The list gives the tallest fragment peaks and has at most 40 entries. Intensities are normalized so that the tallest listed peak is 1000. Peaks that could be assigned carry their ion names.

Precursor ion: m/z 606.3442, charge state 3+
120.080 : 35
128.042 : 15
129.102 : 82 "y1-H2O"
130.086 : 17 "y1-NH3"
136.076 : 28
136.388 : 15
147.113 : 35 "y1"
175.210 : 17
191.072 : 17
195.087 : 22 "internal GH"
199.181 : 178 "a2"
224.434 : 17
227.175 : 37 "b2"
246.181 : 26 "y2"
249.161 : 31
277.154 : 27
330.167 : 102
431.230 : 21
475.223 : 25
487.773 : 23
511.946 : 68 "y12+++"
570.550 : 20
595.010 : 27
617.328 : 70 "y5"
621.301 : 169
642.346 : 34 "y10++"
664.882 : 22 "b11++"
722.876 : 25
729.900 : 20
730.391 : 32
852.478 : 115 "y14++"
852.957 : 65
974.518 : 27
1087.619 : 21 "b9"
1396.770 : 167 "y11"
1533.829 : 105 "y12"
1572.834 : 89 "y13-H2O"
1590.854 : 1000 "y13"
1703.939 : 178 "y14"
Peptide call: LLGHIRPNWIQENVK
Probability correct: 99%
Mods: none | Cleavages seen: 10 of 14 | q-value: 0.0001 | Order not fixed by the main ion series: R6-W9, E12-N13

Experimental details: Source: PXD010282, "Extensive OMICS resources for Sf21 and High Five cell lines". The study covers Spodoptera frugiperda and Trichoplusia ni. The enzyme used for digestion was trypsin. Fragment m/z values are singly charged equivalents where a charge could be assigned, and as recorded otherwise.